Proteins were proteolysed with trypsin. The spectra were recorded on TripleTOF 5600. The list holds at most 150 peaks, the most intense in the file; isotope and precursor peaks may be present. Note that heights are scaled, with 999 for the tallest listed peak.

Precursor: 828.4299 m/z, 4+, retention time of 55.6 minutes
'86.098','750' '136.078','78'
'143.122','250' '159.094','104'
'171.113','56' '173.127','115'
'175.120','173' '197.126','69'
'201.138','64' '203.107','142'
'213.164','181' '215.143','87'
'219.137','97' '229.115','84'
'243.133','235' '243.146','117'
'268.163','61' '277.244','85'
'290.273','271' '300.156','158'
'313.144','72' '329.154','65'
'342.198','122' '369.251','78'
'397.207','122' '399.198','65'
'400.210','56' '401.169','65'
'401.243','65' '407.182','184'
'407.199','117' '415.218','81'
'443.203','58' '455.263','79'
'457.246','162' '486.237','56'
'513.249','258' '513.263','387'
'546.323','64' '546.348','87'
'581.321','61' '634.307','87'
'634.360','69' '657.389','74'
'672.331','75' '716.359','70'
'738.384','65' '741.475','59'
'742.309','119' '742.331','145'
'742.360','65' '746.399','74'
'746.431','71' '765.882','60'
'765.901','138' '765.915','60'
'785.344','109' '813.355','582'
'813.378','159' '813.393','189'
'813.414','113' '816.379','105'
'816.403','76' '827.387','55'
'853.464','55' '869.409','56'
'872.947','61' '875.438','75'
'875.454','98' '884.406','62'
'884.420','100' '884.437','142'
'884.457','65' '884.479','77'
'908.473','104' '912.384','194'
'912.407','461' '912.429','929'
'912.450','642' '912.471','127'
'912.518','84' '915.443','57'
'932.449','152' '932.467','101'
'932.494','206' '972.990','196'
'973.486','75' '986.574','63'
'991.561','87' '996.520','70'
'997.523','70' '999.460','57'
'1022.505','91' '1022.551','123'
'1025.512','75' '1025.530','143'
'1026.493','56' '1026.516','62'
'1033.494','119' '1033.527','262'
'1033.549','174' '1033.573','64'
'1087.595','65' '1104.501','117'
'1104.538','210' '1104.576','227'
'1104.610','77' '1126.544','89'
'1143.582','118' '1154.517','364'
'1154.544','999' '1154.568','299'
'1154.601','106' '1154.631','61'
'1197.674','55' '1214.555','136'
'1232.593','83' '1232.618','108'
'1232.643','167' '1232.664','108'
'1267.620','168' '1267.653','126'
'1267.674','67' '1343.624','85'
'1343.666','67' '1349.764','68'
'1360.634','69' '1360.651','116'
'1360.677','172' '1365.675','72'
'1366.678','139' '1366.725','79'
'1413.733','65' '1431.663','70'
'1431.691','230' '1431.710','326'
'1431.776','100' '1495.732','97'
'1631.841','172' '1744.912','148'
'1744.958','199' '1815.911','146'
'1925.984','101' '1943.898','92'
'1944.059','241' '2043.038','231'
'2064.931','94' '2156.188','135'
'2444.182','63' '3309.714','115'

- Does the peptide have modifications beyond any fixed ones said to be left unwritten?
  The answer is no.

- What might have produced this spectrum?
  RGDNAPMAVIELVEALTVAQQATGEAEAATKR
Certainty: 99%
Could also be: none close

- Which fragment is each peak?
  y1	175.120
y7	746.399
y8	875.454
y9	932.467
y10	1033.527
y11	1104.576
y12	1232.618
y13	1360.677
y14	1431.710
y14 2+	716.359
y15 2+	765.901
y16	1631.841
y16 2+	816.403
y17	1744.912
y17 2+	872.947
y18 2+	908.473
y19 2+	972.990
y20 2+	1022.551
y22 2+	1143.582
b3	329.154
b4	443.203
b7	742.331
b8	813.378
b8 2+	407.182
b9	912.429
b10	1025.512
b10 2+	513.263
b11	1154.568
b12	1267.653
b13	1366.725
b14	1495.732
y9-NH3	915.443
y13-NH3	1343.666
y13-NH3 2+	672.331
a9	884.437
a10	997.523
internal VEA	300.156
internal AQQA	399.198
internal EALT	415.218
imm L/I	86.098
y19 2+ isotope	973.486
b10 isotope	1026.516